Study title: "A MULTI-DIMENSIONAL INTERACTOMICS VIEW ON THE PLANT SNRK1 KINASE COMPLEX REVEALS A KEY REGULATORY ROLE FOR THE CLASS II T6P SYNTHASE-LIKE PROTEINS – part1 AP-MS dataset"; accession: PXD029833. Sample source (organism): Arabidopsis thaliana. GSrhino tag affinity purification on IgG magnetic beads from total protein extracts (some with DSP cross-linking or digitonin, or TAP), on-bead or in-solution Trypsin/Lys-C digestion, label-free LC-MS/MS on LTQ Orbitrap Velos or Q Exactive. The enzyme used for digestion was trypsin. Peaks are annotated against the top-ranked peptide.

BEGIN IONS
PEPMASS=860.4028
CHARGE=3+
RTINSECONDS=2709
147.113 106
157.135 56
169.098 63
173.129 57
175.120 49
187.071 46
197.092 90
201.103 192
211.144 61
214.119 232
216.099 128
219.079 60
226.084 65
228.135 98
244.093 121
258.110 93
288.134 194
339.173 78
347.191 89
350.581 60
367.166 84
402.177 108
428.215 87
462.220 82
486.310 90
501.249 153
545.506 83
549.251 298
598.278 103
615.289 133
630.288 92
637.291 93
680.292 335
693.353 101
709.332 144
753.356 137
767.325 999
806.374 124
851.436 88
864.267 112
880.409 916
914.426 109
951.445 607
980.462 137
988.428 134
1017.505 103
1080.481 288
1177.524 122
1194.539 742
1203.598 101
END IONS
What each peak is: y1 at 147.11, int. GE at 187.07, b2-NH3 at 197.09, b2 at 214.12, int. NE-CO at 216.10, int. SM at 219.08, int. NE-H2O at 226.08, int. LN at 228.14, int. NE at 244.09, int. GEA at 258.11, int. PW[Trp->Kynurenin] at 288.13, y3 at 347.19, int. NPW[Trp->Kynurenin] at 402.18, int. EALN at 428.22, y4 at 462.22, b4 at 501.25, y5 at 549.25, b5 at 615.29, int. PW[Trp->Kynurenin]NVE at 630.29, y6 at 680.29, y7 at 767.33, y8 at 880.41, y9 at 951.45, y10 at 1080.48, y11 at 1194.54
What it could be: {"VNPW[Trp->Kynurenin]NVEATGEALNEALSMSDAEK": 0.85, "something else": 0.15}
Elemental formula: C108H171N29O42S; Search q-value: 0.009; Protein: Probable alpha,alpha-trehalose-phosphate synthase [UDP-forming] 7 (TPS7, Q9LMI0); Location: 488-511; Precursor neutral mass: 2578.187 Da; Order not fixed by the main ion series: V1-N2, P3-W4, V6-L13, A22-E23